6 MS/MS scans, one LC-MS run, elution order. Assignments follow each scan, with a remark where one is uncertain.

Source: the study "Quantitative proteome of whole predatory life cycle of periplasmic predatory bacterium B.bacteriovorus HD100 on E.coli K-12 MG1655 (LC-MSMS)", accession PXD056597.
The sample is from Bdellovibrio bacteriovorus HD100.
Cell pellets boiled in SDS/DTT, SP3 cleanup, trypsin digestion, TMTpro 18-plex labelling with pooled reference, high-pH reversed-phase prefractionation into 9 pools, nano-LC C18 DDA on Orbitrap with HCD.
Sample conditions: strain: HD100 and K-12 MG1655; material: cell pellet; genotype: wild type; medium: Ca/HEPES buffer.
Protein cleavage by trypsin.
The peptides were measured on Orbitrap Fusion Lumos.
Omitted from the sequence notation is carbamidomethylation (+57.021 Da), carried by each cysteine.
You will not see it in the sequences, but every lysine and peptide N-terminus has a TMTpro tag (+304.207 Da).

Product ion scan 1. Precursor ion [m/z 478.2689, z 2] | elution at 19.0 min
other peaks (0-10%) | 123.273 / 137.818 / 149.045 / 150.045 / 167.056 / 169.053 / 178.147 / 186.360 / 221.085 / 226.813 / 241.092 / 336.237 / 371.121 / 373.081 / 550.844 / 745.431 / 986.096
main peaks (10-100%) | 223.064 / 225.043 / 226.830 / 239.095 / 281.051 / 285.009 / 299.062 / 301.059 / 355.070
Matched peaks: no assignments
Top hit: not identified
Precursor neutral mass: 954.523 Da

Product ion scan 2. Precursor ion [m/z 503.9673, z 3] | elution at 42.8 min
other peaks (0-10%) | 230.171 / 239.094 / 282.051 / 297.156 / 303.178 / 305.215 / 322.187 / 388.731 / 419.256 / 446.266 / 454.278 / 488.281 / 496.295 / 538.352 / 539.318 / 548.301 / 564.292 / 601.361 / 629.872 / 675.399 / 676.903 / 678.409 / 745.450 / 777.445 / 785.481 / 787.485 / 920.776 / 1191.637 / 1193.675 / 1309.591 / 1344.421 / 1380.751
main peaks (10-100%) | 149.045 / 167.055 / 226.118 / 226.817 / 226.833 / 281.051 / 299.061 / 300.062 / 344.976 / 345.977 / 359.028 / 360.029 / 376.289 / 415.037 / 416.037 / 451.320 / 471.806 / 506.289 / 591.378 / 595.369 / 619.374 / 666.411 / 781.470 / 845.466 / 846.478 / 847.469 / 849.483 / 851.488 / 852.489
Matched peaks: no assignments
Top hit: not identified
Precursor neutral mass: 1508.880 Da

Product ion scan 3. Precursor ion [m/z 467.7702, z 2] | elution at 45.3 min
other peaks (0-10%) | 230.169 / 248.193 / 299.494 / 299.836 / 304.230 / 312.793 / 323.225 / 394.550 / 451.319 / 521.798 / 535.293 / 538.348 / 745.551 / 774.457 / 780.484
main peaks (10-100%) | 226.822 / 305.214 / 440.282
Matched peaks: no assignments
Top hit: none found
Precursor neutral mass: 933.526 Da

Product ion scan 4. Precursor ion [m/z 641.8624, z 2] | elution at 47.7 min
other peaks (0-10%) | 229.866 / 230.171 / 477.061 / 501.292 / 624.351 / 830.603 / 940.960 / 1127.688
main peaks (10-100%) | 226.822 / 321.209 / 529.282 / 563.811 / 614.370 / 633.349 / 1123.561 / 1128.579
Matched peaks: no assignments
Top hit: unassigned
Precursor neutral mass: 1281.710 Da

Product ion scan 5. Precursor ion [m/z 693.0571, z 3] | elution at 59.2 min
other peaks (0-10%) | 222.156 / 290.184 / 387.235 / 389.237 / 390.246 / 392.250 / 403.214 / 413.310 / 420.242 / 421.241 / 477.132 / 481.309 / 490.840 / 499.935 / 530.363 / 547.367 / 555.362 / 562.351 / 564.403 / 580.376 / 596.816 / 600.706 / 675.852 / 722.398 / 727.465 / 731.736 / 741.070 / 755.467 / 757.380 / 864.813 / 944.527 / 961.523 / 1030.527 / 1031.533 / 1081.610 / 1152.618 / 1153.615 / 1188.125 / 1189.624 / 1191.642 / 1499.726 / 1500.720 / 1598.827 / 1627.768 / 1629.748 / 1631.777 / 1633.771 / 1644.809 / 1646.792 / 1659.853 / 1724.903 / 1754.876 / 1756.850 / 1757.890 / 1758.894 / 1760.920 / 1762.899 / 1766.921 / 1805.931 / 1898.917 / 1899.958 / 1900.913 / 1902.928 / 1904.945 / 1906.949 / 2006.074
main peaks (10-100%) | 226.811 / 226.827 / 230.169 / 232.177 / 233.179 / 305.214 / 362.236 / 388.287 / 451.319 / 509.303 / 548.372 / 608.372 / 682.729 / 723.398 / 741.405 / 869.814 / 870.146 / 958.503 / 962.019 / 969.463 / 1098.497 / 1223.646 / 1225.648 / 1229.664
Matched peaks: 451.319 [y1 +K], 564.403 [y2 +L], 727.465 [y3 +Y], 1659.853 [y11], 596.816 [b7^2], 675.852 [b9^2 +GT], 757.380 [b10^2 +Y], 944.527 [b5-18], 305.214 [whole tag]
Top hit: LREQMTEGTYLK
Chance of being right: 40%
Lower-ranked matches: none found
Precursor neutral mass: 2076.149 Da

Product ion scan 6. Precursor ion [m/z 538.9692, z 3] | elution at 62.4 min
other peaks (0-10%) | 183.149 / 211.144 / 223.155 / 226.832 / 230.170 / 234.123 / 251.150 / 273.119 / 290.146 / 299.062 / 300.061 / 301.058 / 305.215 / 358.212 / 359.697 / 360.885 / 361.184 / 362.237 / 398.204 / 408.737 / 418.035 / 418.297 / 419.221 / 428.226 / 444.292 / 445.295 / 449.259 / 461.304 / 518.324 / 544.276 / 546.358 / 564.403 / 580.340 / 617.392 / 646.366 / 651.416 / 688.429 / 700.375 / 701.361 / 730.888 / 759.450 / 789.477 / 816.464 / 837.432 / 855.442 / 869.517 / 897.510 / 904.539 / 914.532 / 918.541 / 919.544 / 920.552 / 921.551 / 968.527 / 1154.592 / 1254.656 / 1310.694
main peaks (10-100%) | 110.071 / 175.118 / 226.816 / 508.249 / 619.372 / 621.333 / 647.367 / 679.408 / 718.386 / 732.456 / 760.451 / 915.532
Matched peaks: no assignments
Top hit: unidentified
Precursor neutral mass: 1613.886 Da